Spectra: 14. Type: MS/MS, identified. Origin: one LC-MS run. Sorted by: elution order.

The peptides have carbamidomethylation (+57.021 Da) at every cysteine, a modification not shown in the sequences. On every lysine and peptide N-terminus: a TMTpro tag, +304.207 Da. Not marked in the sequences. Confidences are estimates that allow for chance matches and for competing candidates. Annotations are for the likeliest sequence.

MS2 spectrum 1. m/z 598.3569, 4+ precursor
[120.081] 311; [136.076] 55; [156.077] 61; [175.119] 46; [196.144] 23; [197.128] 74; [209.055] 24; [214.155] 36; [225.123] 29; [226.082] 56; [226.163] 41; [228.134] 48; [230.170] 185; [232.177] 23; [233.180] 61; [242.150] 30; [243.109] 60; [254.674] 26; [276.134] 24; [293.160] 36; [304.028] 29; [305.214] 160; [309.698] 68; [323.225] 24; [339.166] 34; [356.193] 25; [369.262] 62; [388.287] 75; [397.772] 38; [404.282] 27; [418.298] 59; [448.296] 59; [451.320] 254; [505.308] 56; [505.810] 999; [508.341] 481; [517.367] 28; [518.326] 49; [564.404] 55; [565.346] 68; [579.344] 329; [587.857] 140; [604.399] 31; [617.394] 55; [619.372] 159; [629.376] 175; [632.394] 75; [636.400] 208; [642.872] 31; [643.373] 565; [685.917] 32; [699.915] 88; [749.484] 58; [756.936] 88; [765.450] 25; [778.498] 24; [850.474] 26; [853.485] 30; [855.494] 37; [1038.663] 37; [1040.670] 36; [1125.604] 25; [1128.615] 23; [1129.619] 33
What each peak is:
mz,ion
451.320,y1 +K
226.163,y1²⁺
508.341,y2 +G
254.674,y2²⁺
636.400,y3 +Q
749.484,y4 +L
369.262,b1²⁺ +K
397.772,b2²⁺ +G
448.296,b3²⁺ +T
505.810,b4²⁺ +D
579.344,b5²⁺ +F
643.373,b6²⁺ +Q
699.915,b7²⁺ +L
756.936,b8²⁺ +N
619.372,y3-NH3
214.155,internal QL-CO
228.134,internal LN
242.150,internal QL
243.109,internal NQ
276.134,internal FQ
356.193,internal QLN
120.081,Imm-F
305.214,whole tag
Proposed sequence: KGTDFQLNQLQGK picked at isotope +1, probability 99%
Calculated mass: 2388.3947 Da

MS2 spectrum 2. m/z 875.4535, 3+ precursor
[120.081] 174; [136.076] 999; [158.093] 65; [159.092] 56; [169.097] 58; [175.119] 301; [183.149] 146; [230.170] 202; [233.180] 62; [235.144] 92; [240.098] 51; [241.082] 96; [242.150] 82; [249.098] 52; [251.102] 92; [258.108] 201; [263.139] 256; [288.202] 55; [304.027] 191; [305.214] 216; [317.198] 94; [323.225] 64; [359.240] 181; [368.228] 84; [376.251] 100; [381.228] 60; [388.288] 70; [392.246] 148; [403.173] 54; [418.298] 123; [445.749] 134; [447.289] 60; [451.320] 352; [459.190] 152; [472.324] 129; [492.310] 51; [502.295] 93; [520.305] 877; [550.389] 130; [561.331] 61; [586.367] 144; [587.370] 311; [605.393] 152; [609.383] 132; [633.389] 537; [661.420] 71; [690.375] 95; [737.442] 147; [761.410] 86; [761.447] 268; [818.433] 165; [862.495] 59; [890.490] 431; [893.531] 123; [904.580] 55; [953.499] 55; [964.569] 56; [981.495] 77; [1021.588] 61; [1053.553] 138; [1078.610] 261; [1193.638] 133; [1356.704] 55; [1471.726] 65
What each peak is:
mz,ion
175.119,y1 +R
288.202,y2 +L
359.240,y3 +A
472.324,y4 +I
609.383,y5 +H
737.442,y6 +Q
893.531,y8 +GV
964.569,y9 +A
1021.588,y10 +G
1078.610,y11 +G
1193.638,y12 +N(deam)
1356.704,y13 +Y
1471.726,y14 +D
392.246,b1 +S
520.305,b2 +Q
633.389,b3 +I
761.447,b4 +Q
890.490,b5 +E
1053.553,b6 +Y
158.093,y1-NH3
502.295,b2-H2O
492.310,a2
605.393,a3
862.495,a5
235.144,internal YV-CO
240.098,internal QE-H2O
242.150,internal QI
258.108,internal QE
263.139,internal YV
136.076,Imm-Y
305.214,whole tag
Proposed sequence: SQIQEYVDYN(deam)GGAGVQHIALR picked at isotope +1, probability 90%
Calculated mass: 2622.3363 Da

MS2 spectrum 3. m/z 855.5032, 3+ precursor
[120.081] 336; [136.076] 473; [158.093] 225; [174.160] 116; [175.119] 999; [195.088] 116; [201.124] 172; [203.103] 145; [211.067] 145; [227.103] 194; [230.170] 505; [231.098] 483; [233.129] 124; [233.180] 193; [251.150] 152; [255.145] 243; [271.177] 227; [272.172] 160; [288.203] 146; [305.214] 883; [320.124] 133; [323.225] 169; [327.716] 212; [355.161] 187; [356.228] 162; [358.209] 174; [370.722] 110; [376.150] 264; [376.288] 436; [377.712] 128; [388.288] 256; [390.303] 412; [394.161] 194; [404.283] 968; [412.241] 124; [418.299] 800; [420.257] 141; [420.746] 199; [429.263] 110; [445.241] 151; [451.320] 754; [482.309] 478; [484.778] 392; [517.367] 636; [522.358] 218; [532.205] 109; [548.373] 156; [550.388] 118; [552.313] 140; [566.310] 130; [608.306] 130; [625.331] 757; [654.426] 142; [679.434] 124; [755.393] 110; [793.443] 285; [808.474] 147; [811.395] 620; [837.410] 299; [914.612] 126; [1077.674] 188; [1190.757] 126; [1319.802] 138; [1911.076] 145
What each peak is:
mz,ion
175.119,y1 +R
272.172,y2 +P
482.309,y4 +PL
914.612,y5 +K
1077.674,y6 +Y
1190.757,y7 +L
1319.802,y8 +E
404.283,b1 +V
517.367,b2 +L
654.426,b3 +H
327.716,b3²⁺
356.228,b4²⁺ +G
420.746,b5²⁺ +E
484.778,b6²⁺ +Q
566.310,b7²⁺ +Y
158.093,y1-NH3
255.145,y2-NH3
376.288,a1
136.076,Imm-Y
305.214,whole tag
Proposed sequence: VLHGEQYLELYKPLPR picked at isotope +1, probability 99%
Calculated mass: 2562.4819 Da

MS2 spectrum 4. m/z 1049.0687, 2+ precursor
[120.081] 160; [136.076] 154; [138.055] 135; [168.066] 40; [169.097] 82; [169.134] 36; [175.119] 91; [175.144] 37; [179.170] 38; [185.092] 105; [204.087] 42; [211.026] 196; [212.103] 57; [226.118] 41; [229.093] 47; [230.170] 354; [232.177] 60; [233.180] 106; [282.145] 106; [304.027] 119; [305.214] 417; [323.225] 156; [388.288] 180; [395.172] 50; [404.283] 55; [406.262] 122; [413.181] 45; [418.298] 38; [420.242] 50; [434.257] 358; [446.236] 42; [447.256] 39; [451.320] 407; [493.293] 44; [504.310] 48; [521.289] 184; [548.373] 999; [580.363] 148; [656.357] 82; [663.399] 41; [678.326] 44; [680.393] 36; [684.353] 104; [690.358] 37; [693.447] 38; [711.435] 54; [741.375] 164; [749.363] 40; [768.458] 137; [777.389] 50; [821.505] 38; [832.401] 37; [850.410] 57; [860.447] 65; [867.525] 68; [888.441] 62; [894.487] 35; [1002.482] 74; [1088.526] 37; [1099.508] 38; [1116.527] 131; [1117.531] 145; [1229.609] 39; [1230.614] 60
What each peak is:
mz,ion
451.320,y1 +K
548.373,y2 +P
711.435,y3 +Y
768.458,y4 +G
867.525,y5 +V
434.257,b1 +E
521.289,b2 +S
684.353,b3 +Y
741.375,b4 +G
888.441,b5 +F
1002.482,b6 +N
1116.527,b7 +N
1229.609,b8 +I
1099.508,b7-NH3
406.262,a1
493.293,a2
656.357,a3
860.447,a5
1088.526,a7
229.093,internal NN
120.081,Imm-F
136.076,Imm-Y
305.214,whole tag
1117.531,b7 isotope
1230.614,b8 isotope
Proposed sequence: ESYGFNNIVGYPK picked at isotope +1, probability 99%
Calculated mass: 2095.1235 Da

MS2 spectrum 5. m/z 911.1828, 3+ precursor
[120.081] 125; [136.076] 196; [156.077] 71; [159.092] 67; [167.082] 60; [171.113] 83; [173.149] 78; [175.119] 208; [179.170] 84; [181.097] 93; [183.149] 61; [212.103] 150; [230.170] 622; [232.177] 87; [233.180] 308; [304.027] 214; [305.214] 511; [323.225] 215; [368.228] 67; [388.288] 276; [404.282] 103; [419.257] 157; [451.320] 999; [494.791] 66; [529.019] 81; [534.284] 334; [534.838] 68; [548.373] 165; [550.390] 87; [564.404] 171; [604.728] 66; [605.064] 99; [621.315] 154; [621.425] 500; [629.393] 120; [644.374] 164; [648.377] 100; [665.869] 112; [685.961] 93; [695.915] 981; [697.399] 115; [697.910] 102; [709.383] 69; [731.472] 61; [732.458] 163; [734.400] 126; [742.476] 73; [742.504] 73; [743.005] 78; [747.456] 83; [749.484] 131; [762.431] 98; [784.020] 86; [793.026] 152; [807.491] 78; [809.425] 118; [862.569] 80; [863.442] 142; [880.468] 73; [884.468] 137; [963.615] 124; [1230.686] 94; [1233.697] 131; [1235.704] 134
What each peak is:
mz,ion
451.320,y1 +K
564.404,y2 +L
621.425,y3 +G
749.484,y4 +Q
862.569,y5 +L
963.615,y6 +T
419.257,b1 +N
534.284,b2 +D
621.315,b3 +S
734.400,b4 +L
863.442,b5 +E
648.377,b6²⁺ +K
697.910,b7²⁺ +V
762.431,b8²⁺ +E
884.468,b10²⁺ +ED
731.472,y4-H2O
732.458,y4-NH3
305.214,whole tag
Proposed sequence: NDSLEKVEEDTLQGLK picked at isotope +1, probability 99%
Calculated mass: 2729.5269 Da

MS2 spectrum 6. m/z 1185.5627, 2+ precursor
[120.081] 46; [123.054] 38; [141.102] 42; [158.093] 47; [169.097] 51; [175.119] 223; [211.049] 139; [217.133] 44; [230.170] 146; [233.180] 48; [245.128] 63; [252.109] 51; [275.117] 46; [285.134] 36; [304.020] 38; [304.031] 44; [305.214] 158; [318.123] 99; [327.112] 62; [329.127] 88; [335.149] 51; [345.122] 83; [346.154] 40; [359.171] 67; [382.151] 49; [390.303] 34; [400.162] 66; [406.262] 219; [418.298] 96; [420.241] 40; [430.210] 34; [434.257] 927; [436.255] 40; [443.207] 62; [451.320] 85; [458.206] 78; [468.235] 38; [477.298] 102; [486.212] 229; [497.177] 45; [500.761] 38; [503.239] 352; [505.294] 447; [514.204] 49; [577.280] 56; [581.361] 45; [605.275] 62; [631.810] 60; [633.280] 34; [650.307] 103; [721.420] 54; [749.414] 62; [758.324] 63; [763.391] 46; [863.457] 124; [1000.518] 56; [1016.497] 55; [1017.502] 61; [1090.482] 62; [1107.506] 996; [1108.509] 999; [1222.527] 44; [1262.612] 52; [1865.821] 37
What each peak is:
mz,ion
175.119,y1 +R
335.149,y2 +C
503.239,y4 +PA
650.307,y5 +F
763.391,y6 +L
1107.506,y9 +PSC
1222.527,y10 +D
434.257,b1 +E
505.294,b2 +A
749.414,b4 +PF
863.457,b5 +N
1000.518,b6 +H
1262.612,b8 +FD
631.810,b8²⁺
158.093,y1-NH3
318.123,y2-NH3
486.212,y4-NH3
633.280,y5-NH3
1090.482,y9-NH3
406.262,a1
477.298,a2
721.420,a4
141.102,internal AP-CO
169.097,internal AP
217.133,internal PF-CO
245.128,internal PF
252.109,internal NH
285.134,internal HF
327.112,internal PSC-H2O
329.127,internal PAC
345.122,internal PSC
359.171,internal PFN
400.162,internal HFD
430.210,internal APFN
458.206,internal PSCL
514.204,internal NHFD
605.275,internal PSCLF
758.324,internal PFNHFD
120.081,Imm-F
305.214,whole tag
1108.509,y9 isotope
Proposed sequence: EAPFNHFDPSCLFPACR picked at isotope +1, probability 99%
Calculated mass: 2368.1053 Da

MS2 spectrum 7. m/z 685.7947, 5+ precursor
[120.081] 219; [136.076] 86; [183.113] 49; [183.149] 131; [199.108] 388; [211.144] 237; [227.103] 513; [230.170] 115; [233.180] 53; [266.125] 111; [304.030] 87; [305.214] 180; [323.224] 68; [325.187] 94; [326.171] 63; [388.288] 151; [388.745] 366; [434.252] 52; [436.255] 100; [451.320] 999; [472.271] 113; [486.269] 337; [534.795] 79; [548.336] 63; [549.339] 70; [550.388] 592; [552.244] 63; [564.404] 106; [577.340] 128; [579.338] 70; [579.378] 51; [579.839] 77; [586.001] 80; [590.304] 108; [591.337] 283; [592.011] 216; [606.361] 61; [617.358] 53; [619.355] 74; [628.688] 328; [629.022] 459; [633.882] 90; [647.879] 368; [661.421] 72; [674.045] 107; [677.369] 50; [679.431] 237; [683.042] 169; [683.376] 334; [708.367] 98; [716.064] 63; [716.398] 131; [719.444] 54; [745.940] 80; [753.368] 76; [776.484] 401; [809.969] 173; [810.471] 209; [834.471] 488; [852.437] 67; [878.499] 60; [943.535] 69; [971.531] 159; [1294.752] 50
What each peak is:
mz,ion
451.320,y1 +K
550.388,y2 +V
679.431,y3 +E
776.484,y4 +P
388.745,y4²⁺
436.255,b1 +M
549.339,b2 +I
606.361,b3 +G
719.444,b4 +L
834.471,b5 +D
971.531,b6 +H
486.269,b6²⁺
534.795,b7²⁺ +P
591.337,b8²⁺ +L
1294.752,b9 +I
647.879,b9²⁺
745.940,b11²⁺ +PV
809.969,b12²⁺ +Q
878.499,b13²⁺ +H
586.001,b13³⁺
628.688,b14³⁺ +Q
683.042,b15³⁺ +Y
716.064,b16³⁺ +V
661.421,y3-H2O
943.535,a6
183.149,internal PL-CO
199.108,internal PE-CO
211.144,internal PL
227.103,internal PE
266.125,internal QH
325.187,internal PVQ
326.171,internal PEV
590.304,internal PVQHQ
753.368,internal PVQHQY
136.076,Imm-Y
305.214,whole tag
629.022,b14³⁺ isotope
683.376,b15³⁺ isotope
716.398,b16³⁺ isotope
810.471,b12²⁺ isotope
Proposed sequence: MIGLDHPLIPVQHQYVVTSTIPEVK picked at isotope +2, probability 99%
Calculated mass: 3421.9293 Da

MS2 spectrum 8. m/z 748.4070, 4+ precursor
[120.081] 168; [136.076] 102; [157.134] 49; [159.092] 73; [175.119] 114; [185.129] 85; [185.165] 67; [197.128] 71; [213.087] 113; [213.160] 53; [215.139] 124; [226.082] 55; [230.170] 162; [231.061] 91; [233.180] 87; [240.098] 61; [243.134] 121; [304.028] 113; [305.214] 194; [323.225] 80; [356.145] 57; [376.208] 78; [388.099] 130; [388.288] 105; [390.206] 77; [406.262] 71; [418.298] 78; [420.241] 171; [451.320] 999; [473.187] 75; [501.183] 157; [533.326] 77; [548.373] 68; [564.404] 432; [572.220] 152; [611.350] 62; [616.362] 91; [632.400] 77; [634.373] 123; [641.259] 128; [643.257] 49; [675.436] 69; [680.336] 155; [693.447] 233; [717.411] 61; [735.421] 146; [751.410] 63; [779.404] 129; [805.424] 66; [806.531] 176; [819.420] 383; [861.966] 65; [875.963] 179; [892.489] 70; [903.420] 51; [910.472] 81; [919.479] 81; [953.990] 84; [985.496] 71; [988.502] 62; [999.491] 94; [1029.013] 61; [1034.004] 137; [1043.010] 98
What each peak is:
mz,ion
451.320,y1 +K
564.404,y2 +L
693.447,y3 +E
806.531,y4 +L
420.241,b1 +D
533.326,b2 +L
634.373,b3 +T
735.421,b4 +T
819.420,b11²⁺
875.963,b12²⁺ +L
919.479,b13²⁺ +S
999.491,b14²⁺ +C
1043.010,b15²⁺ +S
675.436,y3-H2O
611.350,y8-H2O²⁺
616.362,b3-H2O
717.411,b4-H2O
910.472,b13-H2O²⁺
1034.004,b15-H2O²⁺
185.165,internal VL-CO
197.128,internal LT-H2O
213.160,internal VL
215.139,internal LT
243.134,internal EL
136.076,Imm-Y
305.214,whole tag
Proposed sequence: DLTTPYIRDEELSCSVLELK picked at isotope +1, probability 99%
Calculated mass: 2988.5975 Da

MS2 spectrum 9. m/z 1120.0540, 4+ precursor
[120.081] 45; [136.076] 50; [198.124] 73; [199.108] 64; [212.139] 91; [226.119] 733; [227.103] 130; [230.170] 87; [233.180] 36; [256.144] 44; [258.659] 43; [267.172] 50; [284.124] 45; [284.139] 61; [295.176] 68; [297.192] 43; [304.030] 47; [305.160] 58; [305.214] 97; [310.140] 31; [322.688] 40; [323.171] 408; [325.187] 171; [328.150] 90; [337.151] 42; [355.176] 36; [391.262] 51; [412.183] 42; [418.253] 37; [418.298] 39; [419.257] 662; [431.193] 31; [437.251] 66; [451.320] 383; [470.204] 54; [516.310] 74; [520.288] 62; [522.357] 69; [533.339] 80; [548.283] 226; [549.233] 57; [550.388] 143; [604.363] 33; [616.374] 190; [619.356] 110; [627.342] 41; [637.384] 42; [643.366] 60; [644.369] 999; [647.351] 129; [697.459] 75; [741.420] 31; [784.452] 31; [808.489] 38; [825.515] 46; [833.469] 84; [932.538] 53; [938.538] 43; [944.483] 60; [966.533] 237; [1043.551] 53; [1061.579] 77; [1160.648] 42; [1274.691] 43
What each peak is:
mz,ion
451.320,y1 +K
550.388,y2 +V
697.459,y3 +F
825.515,y4 +Q
419.257,b1 +N
516.310,b2 +P
644.369,b3 +Q
741.420,b4 +P
966.533,b6 +PQ
808.489,y4-NH3
627.342,b3-NH3
391.262,a1
616.374,a3
938.538,a6
198.124,internal PQ-CO
199.108,internal TP
226.119,internal PQ
227.103,internal PE
256.144,internal PW-CO
284.139,internal PW
310.140,internal PET-H2O
323.171,internal PQP
325.187,internal PQV
328.150,internal PET
355.176,internal PWA
470.204,internal PWAD
548.283,internal PQPPQ
647.351,internal PPQPQV
120.081,Imm-F
136.076,Imm-Y
305.214,whole tag
Proposed sequence: NPQPPQPQVPETPWADEGGSVYHLTDEDFDQFVK picked at isotope +1, probability 90%
Calculated mass: 4475.1843 Da

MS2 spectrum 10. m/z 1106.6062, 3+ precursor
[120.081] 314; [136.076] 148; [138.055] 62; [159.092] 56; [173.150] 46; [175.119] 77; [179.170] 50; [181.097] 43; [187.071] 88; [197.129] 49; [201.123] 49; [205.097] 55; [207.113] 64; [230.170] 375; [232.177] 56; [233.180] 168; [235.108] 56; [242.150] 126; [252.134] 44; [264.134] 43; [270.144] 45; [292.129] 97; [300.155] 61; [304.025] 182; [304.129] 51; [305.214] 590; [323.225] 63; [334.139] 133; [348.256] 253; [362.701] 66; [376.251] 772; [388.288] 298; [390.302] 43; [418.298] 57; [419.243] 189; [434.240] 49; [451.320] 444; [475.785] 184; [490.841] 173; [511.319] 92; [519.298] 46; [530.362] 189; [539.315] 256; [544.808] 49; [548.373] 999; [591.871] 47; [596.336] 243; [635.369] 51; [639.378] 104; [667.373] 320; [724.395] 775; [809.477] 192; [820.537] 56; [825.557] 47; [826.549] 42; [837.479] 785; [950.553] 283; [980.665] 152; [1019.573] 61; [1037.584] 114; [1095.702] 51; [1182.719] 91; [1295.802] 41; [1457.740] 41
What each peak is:
mz,ion
451.320,y1 +K
548.373,y2 +P
490.841,y3²⁺ +K
1095.702,y4 +D
591.871,y5²⁺ +S
376.251,b1 +A
539.315,b2 +Y
596.336,b3 +G
667.373,b4 +A
724.395,b5 +G
837.479,b6 +L
530.362,y2-H2O
348.256,a1
511.319,a2
639.378,a4
187.071,internal GE
201.123,internal LS
205.097,internal FG
207.113,internal SF-CO
235.108,internal SF
242.150,internal LQ
264.134,internal QY-CO
292.129,internal QY
300.155,internal GEL
334.139,internal FGE
635.369,internal SDK
120.081,Imm-F
136.076,Imm-Y
305.214,whole tag
Proposed sequence: AYGAGLLSSFGELQYCLSDKPK picked at isotope +1, probability 95%
Calculated mass: 3315.7995 Da

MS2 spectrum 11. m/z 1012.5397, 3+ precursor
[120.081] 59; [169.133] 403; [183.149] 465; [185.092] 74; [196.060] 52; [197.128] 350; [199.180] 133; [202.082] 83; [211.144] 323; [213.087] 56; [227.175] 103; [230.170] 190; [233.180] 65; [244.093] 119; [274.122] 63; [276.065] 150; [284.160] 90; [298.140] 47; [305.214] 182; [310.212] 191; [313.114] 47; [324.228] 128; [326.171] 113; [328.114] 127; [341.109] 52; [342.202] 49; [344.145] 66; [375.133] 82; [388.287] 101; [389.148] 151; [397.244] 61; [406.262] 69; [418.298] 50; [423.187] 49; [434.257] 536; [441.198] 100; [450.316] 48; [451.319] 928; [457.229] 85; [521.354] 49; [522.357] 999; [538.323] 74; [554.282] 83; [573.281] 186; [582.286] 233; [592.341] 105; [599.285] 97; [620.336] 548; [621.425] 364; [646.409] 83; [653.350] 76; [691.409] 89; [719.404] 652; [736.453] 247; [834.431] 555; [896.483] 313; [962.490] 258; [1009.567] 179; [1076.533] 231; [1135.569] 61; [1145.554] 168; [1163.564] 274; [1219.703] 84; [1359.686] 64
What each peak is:
mz,ion
451.319,y1 +K
522.357,y2 +A
621.425,y3 +V
736.453,y4 +D
896.483,y5 +C
1009.567,y6 +L
1219.703,y8 +PI
434.257,b1 +E
620.336,b2 +W
719.404,b3 +V
834.431,b4 +D
962.490,b5 +Q
1076.533,b6 +N
1163.564,b7 +S
1359.686,b9 +PV
1145.554,b7-H2O
406.262,a1
592.341,a2
691.409,a3
1135.569,a7
169.133,internal PV-CO
183.149,internal PI-CO
185.092,internal SP
197.128,internal PV
199.180,internal LL-CO
202.082,internal NS
211.144,internal PI
213.087,internal DP
227.175,internal LL
244.093,internal DQ
274.122,internal LC
276.065,internal CD
284.160,internal SPV
310.212,internal PVL
324.228,internal PIL
326.171,internal DPI
328.114,internal DDP
342.202,internal LLD
344.145,internal LDD
375.133,internal CDV
389.148,internal LCD
397.244,internal SPVL
441.198,internal LDDP
457.229,internal LLDD
538.323,internal PVLLD
599.285,internal PILCD
653.350,internal PVLLDD
305.214,whole tag
Proposed sequence: EWVDQNSPVLLDDPILCDVAK picked at isotope +1, probability 99%
Calculated mass: 3033.5978 Da

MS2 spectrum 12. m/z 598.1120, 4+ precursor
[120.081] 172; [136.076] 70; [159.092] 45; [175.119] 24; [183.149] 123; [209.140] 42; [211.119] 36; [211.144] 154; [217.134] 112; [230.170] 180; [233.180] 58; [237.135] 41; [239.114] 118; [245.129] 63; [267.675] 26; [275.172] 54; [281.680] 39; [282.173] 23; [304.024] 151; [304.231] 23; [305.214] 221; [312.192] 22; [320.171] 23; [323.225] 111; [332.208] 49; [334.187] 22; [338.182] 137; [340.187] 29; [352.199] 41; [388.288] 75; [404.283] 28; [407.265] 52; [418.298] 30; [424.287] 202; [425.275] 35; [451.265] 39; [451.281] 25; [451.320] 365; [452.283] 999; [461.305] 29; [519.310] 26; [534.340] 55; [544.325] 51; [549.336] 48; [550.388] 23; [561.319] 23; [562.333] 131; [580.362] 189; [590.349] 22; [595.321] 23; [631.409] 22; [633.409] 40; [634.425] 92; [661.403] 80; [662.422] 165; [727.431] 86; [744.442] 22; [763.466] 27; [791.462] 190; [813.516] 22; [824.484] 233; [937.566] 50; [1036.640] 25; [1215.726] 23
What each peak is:
mz,ion
451.320,y1 +K
580.362,y2 +E
727.431,y3 +F
824.484,y4 +P
937.566,y5 +L
1036.640,y6 +V
452.283,b1 +F
549.336,b2 +P
662.422,b3 +L
791.462,b4 +E
1215.726,b8
281.680,y2-H2O²⁺
282.173,y2-NH3²⁺
424.287,a1
634.425,a3
763.466,a4
183.149,internal PL-CO
209.140,internal HV-CO
211.119,internal TH-CO
211.144,internal PL
217.134,internal PF-CO
237.135,internal HV
239.114,internal TH
245.129,internal PF
320.171,internal THV-H2O
334.187,internal ITH-H2O
338.182,internal THV
340.187,internal PLE
352.199,internal ITH
425.275,internal PLIT
451.265,internal ITHV
562.333,internal PLITH
661.403,internal PLITHV
120.081,Imm-F
305.214,whole tag
Proposed sequence: FPLEPLITHVLPFEK picked at isotope +1, probability 99%
Calculated mass: 2387.4114 Da

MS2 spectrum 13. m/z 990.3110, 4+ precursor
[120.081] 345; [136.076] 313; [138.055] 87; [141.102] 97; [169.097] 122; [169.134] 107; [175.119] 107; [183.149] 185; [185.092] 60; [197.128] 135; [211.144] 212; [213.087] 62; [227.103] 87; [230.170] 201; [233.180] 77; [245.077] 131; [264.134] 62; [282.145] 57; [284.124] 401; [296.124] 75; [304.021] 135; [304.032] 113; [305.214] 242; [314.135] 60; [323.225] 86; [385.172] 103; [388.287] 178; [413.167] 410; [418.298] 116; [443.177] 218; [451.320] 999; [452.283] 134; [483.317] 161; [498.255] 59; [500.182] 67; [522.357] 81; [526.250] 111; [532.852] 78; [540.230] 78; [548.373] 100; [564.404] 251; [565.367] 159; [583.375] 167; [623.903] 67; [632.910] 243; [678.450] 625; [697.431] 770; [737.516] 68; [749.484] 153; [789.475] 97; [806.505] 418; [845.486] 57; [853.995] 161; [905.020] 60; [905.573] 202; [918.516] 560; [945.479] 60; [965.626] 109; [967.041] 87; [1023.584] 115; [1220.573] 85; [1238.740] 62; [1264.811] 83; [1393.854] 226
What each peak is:
mz,ion
451.320,y1 +K
564.404,y2 +L
678.450,y3 +N
749.484,y4 +A
806.505,y5 +G
905.573,y6 +V
1238.740,y9 +YGI
737.516,b1 +K
965.626,b3 +LD
483.317,b3²⁺
532.852,b4²⁺ +V
583.375,b5²⁺ +T
1264.811,b6 +V
632.910,b6²⁺
1393.854,b7 +E
697.431,b7²⁺
789.475,b9²⁺ +PS
853.995,b10²⁺ +E
918.516,b11²⁺ +E
967.041,b12²⁺ +P
1023.584,b13²⁺ +L
623.903,b6-H2O²⁺
845.486,b10-NH3²⁺
141.102,internal PA-CO
169.097,internal PA
183.149,internal PL-CO
185.092,internal PS
211.144,internal PL
227.103,internal EP
245.077,internal DE
284.124,internal PAD
296.124,internal EPS-H2O
314.135,internal EPS
413.167,internal PADE
443.177,internal EPSE
526.250,internal PADEL
540.230,internal PSEEP
120.081,Imm-F
136.076,Imm-Y
305.214,whole tag
Proposed sequence: KLDVTVEPSEEPLFPADELYGIVGANLK picked at isotope +2, probability 99%
Calculated mass: 3955.2016 Da

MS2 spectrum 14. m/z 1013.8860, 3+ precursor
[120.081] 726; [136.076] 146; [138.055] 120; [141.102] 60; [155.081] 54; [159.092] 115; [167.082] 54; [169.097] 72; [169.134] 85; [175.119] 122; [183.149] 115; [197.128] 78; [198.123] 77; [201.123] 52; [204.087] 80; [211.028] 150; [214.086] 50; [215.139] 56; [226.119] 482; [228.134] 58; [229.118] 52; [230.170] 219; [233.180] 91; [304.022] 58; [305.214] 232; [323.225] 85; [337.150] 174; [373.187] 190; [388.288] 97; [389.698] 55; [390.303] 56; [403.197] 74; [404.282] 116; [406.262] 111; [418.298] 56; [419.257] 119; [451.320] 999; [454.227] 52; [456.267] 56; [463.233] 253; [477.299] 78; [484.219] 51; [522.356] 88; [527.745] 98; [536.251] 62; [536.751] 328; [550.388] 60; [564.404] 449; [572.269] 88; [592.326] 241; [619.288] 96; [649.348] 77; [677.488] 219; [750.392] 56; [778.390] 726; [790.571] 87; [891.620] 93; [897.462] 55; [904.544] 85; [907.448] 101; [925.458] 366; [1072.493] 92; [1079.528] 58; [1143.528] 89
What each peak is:
mz,ion
451.320,y1 +K
564.404,y2 +L
677.488,y3 +L
790.571,y4 +L
891.620,y5 +T
406.262,b1 +T
477.299,b2 +A
592.326,b3 +D
649.348,b4 +G
778.390,b5 +E
925.458,b6 +F
1072.493,b7 +M(ox)
1143.528,b8 +A
907.448,b6-H2O
1079.528,b8-CH4SO
750.392,a5
897.462,a6
197.128,internal TL-H2O
198.123,internal PQ-CO
215.139,internal TL
226.119,internal PQ
228.134,internal AVG
373.187,internal PQF
536.251,internal PQFY
120.081,Imm-F
136.076,Imm-Y
305.214,whole tag
Proposed sequence: TADGEFM(ox)AVGAIEPQFYTLLLK picked at isotope +1, probability 99%
Calculated mass: 3037.6331 Da

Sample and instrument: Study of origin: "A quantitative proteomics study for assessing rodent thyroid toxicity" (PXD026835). Sample: Rattus norvegicus. Sample conditions: strain: Wistar (RjHan:WI), male; material: liver; fraction: 2. Enzyme: trypsin. The mass spectrometer used was Q Exactive HF, with HCD as the fragmentation method.